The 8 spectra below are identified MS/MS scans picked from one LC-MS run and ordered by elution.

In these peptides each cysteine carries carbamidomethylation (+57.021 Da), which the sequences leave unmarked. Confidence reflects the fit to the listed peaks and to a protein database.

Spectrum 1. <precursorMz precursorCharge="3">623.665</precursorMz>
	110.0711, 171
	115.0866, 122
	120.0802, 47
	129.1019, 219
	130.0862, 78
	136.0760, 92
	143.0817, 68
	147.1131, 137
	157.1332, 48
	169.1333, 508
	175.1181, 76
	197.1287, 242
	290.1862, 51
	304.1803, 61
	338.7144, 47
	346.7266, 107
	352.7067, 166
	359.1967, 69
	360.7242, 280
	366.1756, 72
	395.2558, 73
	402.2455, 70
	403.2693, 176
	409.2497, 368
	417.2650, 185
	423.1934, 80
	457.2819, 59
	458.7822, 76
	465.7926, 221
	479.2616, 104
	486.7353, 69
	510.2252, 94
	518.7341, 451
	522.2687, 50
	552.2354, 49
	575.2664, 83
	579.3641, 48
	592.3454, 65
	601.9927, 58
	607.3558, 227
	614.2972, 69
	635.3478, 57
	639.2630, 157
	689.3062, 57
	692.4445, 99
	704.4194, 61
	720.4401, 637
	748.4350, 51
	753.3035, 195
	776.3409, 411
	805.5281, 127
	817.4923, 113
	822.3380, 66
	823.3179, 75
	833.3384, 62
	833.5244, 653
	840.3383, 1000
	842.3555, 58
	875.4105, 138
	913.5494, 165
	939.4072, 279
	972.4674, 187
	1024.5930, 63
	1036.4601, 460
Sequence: LKDHLLIPVSNSEM[Oxidation]EK
Confidence in the match: 99%
Also possible: -
Bonds covered: 10 of 15; Order not fixed by the main ion series: L1-L5, M14-E15
Ion assignments:
y7	840.3383
b7	833.5244
b6	720.4401
int. PV-CO	169.1333
y9	1036.4601
y9++	518.7341
y7-CH4SO	776.3409
b6++	360.7242
y8	939.4072
int. PV	197.1287
b5	607.3558
b8++	465.7926
y1-H2O	129.1019
y6	753.3035
y9-CH4SO	972.4674
b7++	417.2650
imm H	110.0711
b8-NH3	913.5494
y5	639.2630
y8-CH4SO	875.4105
y1	147.1131
a7	805.5281
int. DHLL	479.2616
a6	692.4445
y9-NH3++	510.2252
y5-CH4SO	575.2664
y3	423.1934
y1-NH3	130.0862
y7-NH3	823.3179
int. DHL	366.1756
y9-CH4SO++	486.7353
y7-H2O	822.3380
b5++	304.1803
b8-NH3++	457.2819
y6-CH4SO	689.3062
y4	552.2354
a5	579.3641

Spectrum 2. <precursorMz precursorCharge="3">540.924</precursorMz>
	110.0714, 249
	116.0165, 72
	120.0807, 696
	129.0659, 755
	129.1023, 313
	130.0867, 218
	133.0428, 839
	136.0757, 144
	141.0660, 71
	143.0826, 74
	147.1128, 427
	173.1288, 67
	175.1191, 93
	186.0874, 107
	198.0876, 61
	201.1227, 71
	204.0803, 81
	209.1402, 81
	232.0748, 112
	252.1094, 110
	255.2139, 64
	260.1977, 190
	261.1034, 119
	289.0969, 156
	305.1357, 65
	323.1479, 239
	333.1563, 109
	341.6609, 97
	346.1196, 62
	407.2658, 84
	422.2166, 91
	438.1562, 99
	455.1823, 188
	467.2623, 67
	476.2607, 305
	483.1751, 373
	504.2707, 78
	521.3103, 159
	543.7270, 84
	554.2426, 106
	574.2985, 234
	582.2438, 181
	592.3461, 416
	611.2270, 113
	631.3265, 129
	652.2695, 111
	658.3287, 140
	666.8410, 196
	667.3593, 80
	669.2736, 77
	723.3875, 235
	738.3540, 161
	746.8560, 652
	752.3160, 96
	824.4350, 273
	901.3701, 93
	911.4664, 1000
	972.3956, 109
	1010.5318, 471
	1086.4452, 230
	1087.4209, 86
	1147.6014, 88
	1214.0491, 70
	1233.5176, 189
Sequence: GACANHVSTMANFLK
Confidence in the match: 99%
Also possible: -
Bonds covered: 13 of 14; Order not fixed by the main ion series: G1-A2
Ion assignments:
y8	911.4664
imm C(cam)	133.0428
b2	129.0659
imm F	120.0807
y13++	746.8560
y9	1010.5318
y1	147.1128
y5	592.3461
int. CANH	483.1751
y1-H2O	129.1023
y7	824.4350
imm H	110.0714
int. ANH	323.1479
y6	723.3875
y10++	574.2985
y1-NH3	130.0867
y12++	666.8410
y2	260.1977
y4	521.3103
b3	289.0969
y12-NH3++	658.3287
y11++	631.3265
a3	261.1034
int. AC	232.0748
int. NH	252.1094
int. ANF	333.1563
int. AN	186.0874
int. ANHV	422.2166
y10	1147.6014
y3	407.2658
int. AC-CO	204.0803
int. CAN	346.1196

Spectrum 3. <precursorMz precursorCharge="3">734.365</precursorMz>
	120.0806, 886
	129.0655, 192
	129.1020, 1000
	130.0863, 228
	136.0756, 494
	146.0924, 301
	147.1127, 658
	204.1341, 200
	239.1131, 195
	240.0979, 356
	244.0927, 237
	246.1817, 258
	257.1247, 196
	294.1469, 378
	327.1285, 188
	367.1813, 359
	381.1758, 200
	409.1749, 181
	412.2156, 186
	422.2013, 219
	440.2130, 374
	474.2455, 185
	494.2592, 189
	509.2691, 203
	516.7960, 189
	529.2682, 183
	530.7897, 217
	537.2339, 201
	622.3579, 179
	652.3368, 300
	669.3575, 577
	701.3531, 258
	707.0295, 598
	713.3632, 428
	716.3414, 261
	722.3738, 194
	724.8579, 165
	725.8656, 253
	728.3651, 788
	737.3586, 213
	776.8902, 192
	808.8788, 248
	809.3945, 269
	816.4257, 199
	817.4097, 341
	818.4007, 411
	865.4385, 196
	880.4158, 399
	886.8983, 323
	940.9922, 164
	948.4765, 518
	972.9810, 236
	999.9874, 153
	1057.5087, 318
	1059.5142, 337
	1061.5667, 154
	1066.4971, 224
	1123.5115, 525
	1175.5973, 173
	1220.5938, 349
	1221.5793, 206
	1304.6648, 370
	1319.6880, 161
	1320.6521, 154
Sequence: QQSIKPGPELGGEFPVQDM[Oxidation]K
Confidence in the match: 99%
Also possible: -
Bonds covered: 10 of 19; Order not fixed by the main ion series: S3-K5, P6-L10, G12-E13, P15-V16
Ion assignments:
y1-H2O	129.1020
imm F	120.0806
precursor-H2O+++	728.3651
y1	147.1127
y6-CH4SO	669.3575
y10	1123.5115
b9-NH3	948.4765
y7	880.4158
y2	294.1469
b4-NH3	440.2130
b13-NH3	1304.6648
y6++	367.1813
b2-NH3	240.0979
y10-CH4SO	1059.5142
b13-H2O++	652.3368
y6-NH3	716.3414
b14-H2O++	725.8656
y15++	808.8788
int. QD	244.0927
y18++	972.9810
y1-NH3	130.0863
y9	1066.4971
b10-H2O++	530.7897
y4	537.2339
int. PGPE	381.1758
y7-CH4SO	816.4257
b2	257.1247
b2-H2O	239.1131
b7-NH3	722.3738
y15-CH4SO++	776.8902
int. PGPEL	494.2592
b3-NH3	327.1285
b9-H2O++	474.2455
y3	409.1749
b12-NH3	1175.5973
y18-CH4SO++	940.9922
b10-NH3	1061.5667

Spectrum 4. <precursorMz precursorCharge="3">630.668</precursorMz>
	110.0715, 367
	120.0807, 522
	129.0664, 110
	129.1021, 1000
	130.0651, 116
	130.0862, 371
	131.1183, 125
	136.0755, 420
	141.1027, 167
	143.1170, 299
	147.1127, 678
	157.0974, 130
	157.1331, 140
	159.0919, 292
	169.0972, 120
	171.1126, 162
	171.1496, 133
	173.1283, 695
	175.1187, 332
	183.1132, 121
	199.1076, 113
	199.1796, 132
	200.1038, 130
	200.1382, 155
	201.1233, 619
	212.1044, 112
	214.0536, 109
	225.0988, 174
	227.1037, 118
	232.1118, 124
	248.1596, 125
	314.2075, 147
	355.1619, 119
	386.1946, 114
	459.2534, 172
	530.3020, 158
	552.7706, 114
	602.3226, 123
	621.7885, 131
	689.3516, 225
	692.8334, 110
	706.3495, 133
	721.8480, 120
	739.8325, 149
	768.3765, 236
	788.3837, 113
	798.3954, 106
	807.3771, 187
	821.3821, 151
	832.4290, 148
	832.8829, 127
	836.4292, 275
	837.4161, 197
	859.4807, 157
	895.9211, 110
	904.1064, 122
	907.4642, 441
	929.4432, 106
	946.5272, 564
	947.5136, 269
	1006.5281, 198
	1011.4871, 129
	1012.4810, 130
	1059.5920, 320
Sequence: INKPGNM[Oxidation]IVAFSNLAER
Confidence in the match: 90%
Also possible: -
Bonds covered: 7 of 16; Order not fixed by the main ion series: I1-M7, N13-E16
Ion assignments:
imm F	120.0807
y8	907.4642
y1	175.1187
y7	836.4292
y6	689.3516
y9	1006.5281
a2	200.1382
y5	602.3226
b7++	386.1946

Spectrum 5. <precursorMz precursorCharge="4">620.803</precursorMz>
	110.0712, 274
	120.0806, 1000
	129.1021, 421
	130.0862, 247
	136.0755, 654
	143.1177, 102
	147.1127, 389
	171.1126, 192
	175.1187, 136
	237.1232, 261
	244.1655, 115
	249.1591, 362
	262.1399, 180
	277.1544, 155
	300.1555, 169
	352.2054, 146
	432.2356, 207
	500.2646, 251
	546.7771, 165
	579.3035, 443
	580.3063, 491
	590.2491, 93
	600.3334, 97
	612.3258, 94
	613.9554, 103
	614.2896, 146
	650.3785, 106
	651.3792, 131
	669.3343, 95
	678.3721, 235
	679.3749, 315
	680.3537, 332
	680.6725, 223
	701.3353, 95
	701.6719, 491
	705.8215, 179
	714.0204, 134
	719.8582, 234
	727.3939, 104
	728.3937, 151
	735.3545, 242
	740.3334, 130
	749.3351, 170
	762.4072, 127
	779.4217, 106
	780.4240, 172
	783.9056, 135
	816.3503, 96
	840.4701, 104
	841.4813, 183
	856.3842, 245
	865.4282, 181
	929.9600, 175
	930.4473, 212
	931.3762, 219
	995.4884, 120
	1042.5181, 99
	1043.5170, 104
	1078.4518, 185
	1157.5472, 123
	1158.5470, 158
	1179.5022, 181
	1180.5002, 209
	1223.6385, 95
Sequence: IYTPM[Oxidation]EYKGELASYDMQLRR
Confidence in the match: 90%
Also possible: -
Bonds covered: 8 of 19; Order not fixed by the main ion series: I1-Y2, P4-M5, G9-D15, M16-R19
Ion assignments:
imm Y	136.0755
y17+++	701.6719
a2	249.1591
y18+++	735.3545
y12++	719.8582
y14++	865.4282
y15++	929.9600
int. GEL	300.1555
b2	277.1544
y5++	352.2054
y1	175.1187
y13++	783.9056
Likely also present: RGFAFVTFDDHDSVDK, 3+, precursor 619.29. Ions: y1 147.1127, y2 262.1399, b4 432.2356, b5 579.3035, b6 678.3721, b7 779.4217

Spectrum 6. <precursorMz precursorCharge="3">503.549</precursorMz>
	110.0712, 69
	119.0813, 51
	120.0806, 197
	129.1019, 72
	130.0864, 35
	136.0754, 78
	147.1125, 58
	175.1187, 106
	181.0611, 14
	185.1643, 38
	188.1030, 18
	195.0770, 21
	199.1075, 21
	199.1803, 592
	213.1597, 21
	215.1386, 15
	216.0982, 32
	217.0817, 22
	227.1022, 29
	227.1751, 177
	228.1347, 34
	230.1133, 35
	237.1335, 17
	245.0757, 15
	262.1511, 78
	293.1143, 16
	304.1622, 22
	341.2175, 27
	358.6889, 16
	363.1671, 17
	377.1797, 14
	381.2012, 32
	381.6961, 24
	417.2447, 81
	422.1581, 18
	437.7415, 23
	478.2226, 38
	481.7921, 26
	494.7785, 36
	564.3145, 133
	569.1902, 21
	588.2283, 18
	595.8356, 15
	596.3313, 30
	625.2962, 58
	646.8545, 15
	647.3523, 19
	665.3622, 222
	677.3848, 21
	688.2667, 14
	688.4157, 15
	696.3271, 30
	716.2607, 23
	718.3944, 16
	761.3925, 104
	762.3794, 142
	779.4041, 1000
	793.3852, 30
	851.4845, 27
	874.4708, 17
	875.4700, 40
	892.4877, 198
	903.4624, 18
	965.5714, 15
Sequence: YEEM[Oxidation]FPAFTDSR
Confidence in the match: 99%
Also possible: -
Bonds covered: 10 of 11; Order not fixed by the main ion series: Y1-E2
Ion assignments:
imm F	120.0806
y1	175.1187
imm Y	136.0754
y2	262.1511
y5	625.2962
y4	478.2226
y7	793.3852
y6	696.3271
b5	716.2607
b4	569.1902
b3	422.1581
y9+++	363.1671
b2	293.1143
a5	688.2667
y3	377.1797
Likely also present: LLNTFLER, 2+, precursor 503.29. Ions: b2 227.1751, y2 304.1622, b3 341.2175, y3 417.2447, y4 564.3145, y5 665.3622, y6 779.4041, y7 892.4877

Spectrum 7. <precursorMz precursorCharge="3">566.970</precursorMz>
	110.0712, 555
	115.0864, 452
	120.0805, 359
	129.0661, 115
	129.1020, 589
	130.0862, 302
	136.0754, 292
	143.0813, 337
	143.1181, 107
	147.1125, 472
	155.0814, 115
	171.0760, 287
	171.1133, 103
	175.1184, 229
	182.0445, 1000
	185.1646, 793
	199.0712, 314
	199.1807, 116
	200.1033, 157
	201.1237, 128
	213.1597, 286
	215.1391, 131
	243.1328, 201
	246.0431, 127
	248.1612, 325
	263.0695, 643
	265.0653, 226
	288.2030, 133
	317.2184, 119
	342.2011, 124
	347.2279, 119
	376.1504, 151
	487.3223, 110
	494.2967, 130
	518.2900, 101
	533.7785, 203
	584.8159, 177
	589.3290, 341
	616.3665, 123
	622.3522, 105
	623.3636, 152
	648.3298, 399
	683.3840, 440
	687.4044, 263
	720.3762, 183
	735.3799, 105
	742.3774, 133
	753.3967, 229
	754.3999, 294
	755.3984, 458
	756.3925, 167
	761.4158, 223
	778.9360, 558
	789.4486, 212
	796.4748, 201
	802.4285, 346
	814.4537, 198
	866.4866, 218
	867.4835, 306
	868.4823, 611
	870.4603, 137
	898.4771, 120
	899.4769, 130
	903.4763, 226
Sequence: GAAAM[Oxidation]IPGPQTVATEIR
Confidence in the match: 90%
Also possible: -
Bonds covered: 8 of 16; Order not fixed by the main ion series: G1-A2, A4-I6, P7-Q10, T11-V12, T14-E15
Ion assignments:
y5	589.3290
y1	175.1184
y7	789.4486
y11++	584.8159
b3	200.1033
y2	288.2030
y8-H2O	899.4769
b2	129.0661
y4	518.2900

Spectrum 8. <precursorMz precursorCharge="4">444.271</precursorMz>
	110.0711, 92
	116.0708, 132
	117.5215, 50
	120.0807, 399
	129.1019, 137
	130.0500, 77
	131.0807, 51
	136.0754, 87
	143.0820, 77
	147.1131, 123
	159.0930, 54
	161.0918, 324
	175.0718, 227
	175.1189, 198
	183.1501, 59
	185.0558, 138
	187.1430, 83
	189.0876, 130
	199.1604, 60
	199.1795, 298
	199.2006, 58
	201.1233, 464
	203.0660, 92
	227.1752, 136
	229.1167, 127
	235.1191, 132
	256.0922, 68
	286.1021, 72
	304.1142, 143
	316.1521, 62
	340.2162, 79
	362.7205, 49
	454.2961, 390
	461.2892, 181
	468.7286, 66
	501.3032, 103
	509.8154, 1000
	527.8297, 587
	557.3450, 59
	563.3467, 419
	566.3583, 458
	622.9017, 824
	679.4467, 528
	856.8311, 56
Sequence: TSDIIILPHIILNRR
Confidence in the match: 99%
Also possible: -
Bonds covered: 8 of 14; Order not fixed by the main ion series: T1-S2, H9-R14
Ion assignments:
y8++	509.8154
y10++	622.9017
y11++	679.4467
int. DI-CO	201.1233
y9++	566.3583
a2	161.0918
int. II-CO	199.1795
int. SD-CO	175.0718
y1	175.1189
y7++	461.2892
b3	304.1142
int. SD-H2O	185.0558
int. II	227.1752
int. PH	235.1191
b2	189.0876
int. DI	229.1167
y8-NH3++	501.3032
int. SD	203.0660
imm H	110.0711
y8+++	340.2162
b3-H2O	286.1021
int. SDI	316.1521

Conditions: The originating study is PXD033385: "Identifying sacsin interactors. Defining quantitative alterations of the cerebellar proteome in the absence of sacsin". Species in the dataset: Homo sapiens and Mus musculus. Mouse cerebellum lysed in 8 M urea, in-solution trypsin digestion, label-free nLC-ESI-MS/MS on Orbitrap Exploris 480; sacsin immunoprecipitation eluates from differentiated SH-SY5Y cells analysed on Q Exactive HF. Protein cleavage by trypsin. Fragmentation technique: HCD.